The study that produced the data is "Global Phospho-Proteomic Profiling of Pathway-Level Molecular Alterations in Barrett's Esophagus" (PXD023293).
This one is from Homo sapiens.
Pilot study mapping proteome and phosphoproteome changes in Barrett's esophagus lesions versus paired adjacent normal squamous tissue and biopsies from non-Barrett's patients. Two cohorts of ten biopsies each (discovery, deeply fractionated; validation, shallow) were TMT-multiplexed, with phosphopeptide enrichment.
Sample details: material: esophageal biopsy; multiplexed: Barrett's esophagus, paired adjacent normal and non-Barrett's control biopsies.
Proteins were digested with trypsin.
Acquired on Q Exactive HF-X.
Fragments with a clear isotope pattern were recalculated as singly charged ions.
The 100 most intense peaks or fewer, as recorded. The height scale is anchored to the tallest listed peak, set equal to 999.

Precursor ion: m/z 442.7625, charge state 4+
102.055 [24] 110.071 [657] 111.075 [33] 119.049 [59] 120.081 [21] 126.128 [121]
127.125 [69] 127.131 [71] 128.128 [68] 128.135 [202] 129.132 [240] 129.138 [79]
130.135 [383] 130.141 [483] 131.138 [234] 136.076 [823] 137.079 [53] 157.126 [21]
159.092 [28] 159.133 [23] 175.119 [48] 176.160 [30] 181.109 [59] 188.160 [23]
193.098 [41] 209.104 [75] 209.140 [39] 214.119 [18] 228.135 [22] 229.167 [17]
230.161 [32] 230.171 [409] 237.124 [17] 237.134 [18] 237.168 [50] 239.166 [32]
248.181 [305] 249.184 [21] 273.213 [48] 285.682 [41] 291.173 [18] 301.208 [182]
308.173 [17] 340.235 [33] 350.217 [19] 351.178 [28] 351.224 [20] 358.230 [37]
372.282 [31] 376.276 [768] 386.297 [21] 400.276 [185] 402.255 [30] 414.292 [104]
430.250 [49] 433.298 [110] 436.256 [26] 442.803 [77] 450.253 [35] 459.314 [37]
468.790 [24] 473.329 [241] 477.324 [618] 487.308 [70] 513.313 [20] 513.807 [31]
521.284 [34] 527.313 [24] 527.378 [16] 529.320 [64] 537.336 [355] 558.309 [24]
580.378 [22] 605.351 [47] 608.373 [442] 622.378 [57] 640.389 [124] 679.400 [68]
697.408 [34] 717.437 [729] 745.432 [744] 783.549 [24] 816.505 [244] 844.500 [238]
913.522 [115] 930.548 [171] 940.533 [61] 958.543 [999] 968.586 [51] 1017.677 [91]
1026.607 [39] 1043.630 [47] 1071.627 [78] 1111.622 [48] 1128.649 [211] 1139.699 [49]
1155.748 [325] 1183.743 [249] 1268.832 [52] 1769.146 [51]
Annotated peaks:
376.276  y(1) +K[+229.1629]
477.324  y(2) +T
239.166  y(2)^2+
640.389  y(3) +Y
697.408  y(4) +G
301.208  b(1) +[+229.1629]-A
400.276  b(2) +V
537.336  b(3) +H
608.373  b(4) +A
745.432  b(5) +H
844.500  b(6) +V
958.543  b(7) +N
1071.627  b(8) +L
1128.649  b(9) +G
459.314  y(2)-H2O
230.161  y(2)-H2O^2+
622.378  y(3)-H2O
679.400  y(4)-H2O
940.533  b(7)-H2O
527.313  b(8)-H2O^2+
1111.622  b(9)-NH3
273.213  a(1)
372.282  a(2)
580.378  a(4)
717.437  a(5)
816.505  a(6)
930.548  a(7)
1043.630  a(8)
181.109  internal HA-CO
209.104  internal HA
209.140  internal VH-CO
214.119  internal VN
228.135  internal NL
237.134  internal VH
308.173  internal VHA
351.178  internal HVN
110.071  Imm-H
136.076  Imm-Y
230.171  intact tag
126.128  reporter ion
127.125  reporter ion
127.131  reporter ion
128.128  reporter ion
128.135  reporter ion
129.132  reporter ion
129.138  reporter ion
130.135  reporter ion
130.141  reporter ion
131.138  reporter ion
111.075  Imm-H M+1
137.079  Imm-Y M+1
Shortlist:
  [+229.1629]-AVHAHVNLGYTK[+229.1629] | 99%
Formula: C75[13C]8H132N20[15N]2O20 | Mass error: +0.7 ppm | Explained intensity: 79% | Bonds covered: 11 of 11 | Source protein: Protein NipSnap homolog 3A (NIPSNAP3A, Q9UFN0) | Residues: 168-179 | Protein's organism: Homo sapiens | Residues whose order the peaks leave open: none